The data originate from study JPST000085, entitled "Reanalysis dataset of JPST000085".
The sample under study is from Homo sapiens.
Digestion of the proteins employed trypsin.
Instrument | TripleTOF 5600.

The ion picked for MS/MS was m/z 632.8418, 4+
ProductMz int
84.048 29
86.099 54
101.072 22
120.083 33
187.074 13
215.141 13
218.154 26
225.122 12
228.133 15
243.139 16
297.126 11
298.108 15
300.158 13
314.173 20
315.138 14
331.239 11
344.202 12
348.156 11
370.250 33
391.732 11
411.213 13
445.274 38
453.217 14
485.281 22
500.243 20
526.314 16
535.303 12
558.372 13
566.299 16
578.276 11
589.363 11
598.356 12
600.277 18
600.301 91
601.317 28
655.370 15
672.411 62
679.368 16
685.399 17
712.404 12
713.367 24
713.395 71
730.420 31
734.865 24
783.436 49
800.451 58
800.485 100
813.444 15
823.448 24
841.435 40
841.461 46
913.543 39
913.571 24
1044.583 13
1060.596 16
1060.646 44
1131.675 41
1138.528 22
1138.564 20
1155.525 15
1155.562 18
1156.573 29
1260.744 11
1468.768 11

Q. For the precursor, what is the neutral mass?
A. By the relation M = (m/z − 1.00728) × 4, M is 2527.338 Da.

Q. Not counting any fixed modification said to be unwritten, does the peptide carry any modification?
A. No, none.

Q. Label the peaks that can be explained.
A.
| m/z | ion |
|---|---|
| 331.239 | y3 |
| 445.274 | y4 |
| 672.411 | y6 |
| 800.451 | y7 |
| 913.543 | y8 |
| 1060.596 | y9 |
| 370.250 | b4 |
| 485.281 | b5 |
| 243.139 | b5²⁺ |
| 600.301 | b6 |
| 713.395 | b7 |
| 841.435 | b8 |
| 1155.562 | b11 |
| 578.276 | b11²⁺ |
| 734.865 | b14²⁺ |
| 655.370 | y6-NH3 |
| 783.436 | y7-NH3 |
| 1138.528 | b11-NH3 |
| 813.444 | a8 |
| 228.133 | internal-NL |
| 348.156 | internal-EAF |
| 86.099 | immonium L/I |
| 101.072 | immonium Q |
| 120.083 | immonium F |

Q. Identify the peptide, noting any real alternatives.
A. KGAIDDLQQGELEAFIQNLNLAK
Estimated confidence: 0.99

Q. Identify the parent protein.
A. CCAAT/enhancer-binding protein zeta (CEBPZ, Q03701), residues 73 to 95.

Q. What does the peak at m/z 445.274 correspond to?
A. Ion y4 is the peak at m/z 445.274: the last 4 residues (NLAK), charge 1+.

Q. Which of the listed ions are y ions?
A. y3, y4, y6, y7, y8 and y9.